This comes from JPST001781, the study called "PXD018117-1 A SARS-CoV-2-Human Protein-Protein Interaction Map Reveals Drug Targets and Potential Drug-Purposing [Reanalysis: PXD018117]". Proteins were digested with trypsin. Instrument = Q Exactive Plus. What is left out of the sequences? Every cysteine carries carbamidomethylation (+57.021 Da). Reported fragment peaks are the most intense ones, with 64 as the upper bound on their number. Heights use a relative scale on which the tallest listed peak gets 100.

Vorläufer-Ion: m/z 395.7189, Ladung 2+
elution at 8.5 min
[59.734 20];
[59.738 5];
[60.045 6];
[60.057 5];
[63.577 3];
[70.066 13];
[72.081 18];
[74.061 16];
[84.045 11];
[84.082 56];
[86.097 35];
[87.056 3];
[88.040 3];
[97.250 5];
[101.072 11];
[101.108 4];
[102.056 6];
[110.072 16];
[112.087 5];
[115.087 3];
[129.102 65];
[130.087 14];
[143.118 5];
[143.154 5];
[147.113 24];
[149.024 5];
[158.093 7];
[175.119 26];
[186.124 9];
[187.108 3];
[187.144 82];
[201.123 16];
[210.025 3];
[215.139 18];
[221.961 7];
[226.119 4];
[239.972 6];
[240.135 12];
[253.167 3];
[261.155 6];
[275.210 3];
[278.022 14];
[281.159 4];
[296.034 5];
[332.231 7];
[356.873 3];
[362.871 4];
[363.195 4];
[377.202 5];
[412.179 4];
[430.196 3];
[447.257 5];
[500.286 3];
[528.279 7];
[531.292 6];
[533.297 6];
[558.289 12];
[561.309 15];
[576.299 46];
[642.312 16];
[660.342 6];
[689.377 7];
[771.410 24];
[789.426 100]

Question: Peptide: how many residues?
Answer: Residues: 7.

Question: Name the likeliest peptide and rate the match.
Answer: TLEDGKK
Probability correct: 99%
Close rivals: -

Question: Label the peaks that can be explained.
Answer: 74.061: a1, 84.045: immonium E-H2O, 84.082: immonium K-NH3, 86.097: immonium L/I, 88.040: immonium D, 101.108: immonium K, 102.056: immonium E, 129.102: y1-H2O, 130.087: y1-NH3, 147.113: y1, 187.144: a2, 215.139: b2, 275.210: y2, 332.231: y3, 430.196: int(EDGK), 447.257: y4, 558.289: y5-H2O, 576.299: y5

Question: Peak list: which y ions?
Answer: y1, y2, y3, y4 and y5.

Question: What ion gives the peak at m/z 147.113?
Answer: The m/z 147.113 peak is y1, meaning the last residue (K), charge 1+.

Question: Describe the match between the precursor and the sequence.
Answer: The error is 0.0 ppm, given a calculated m/z of 395.7189.